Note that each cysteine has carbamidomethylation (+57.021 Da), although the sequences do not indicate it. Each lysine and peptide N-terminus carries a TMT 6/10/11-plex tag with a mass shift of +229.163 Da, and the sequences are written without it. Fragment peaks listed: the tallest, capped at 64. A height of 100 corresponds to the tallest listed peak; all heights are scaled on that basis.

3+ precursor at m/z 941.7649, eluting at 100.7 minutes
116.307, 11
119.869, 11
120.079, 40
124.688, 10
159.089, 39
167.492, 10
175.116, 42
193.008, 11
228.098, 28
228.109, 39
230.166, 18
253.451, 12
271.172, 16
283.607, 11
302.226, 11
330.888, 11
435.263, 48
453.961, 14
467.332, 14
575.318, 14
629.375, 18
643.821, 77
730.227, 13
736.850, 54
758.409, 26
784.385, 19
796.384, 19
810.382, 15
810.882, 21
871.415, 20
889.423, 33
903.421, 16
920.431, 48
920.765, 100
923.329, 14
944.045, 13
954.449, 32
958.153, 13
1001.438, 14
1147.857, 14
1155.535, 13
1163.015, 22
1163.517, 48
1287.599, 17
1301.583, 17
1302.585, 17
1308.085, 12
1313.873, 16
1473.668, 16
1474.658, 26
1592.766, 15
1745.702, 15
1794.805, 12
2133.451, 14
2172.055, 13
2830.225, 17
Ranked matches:
* ANLTERQEDGEFWM(+15.99)SFSDFLR - very likely
Modified residues: oxidation on M14 | Elemental formula: C122[13C]4H184N31[15N]O40S | Calculated mass: 2822.3173 Da | Cleavages seen: 10 of 20 | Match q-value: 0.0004 | Observed mass: 2822.273 Da | Residues the ladder does not order: A1-T4, R6-D9, G10-E11, F16-D18, F19-L20
Peak labels:
175.12  y1
435.26  y3
784.39  y6
871.42  y7
629.38  b4
758.41  b5
643.82  b9++
736.85  b11++
810.38  b12++
903.42  b13++
271.17  y2-NH3
954.45  y8-CH4SO
1287.60  y10-CH4SO
920.43  parent-CH4SO+++
120.08  imm(F)
159.09  imm(W)
230.17  intact tag
810.88  b12++ isotope
920.77  parent-CH4SO+++ isotope

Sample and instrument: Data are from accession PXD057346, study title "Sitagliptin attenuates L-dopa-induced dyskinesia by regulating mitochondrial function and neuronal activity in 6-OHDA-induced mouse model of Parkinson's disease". The specimen is from Mus musculus. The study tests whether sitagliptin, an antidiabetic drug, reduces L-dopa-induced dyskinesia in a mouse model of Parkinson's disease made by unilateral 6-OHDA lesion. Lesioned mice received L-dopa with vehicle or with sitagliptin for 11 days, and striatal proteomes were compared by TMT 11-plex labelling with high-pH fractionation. Sample details: run type: fraction series; material: striatum; mixed conditions: vehicle + L-dopa and sitagliptin + L-dopa; fraction: fraction 05. Protein digestion was performed with trypsin. MS instrument: Orbitrap Exploris 240 | fragmentation: HCD.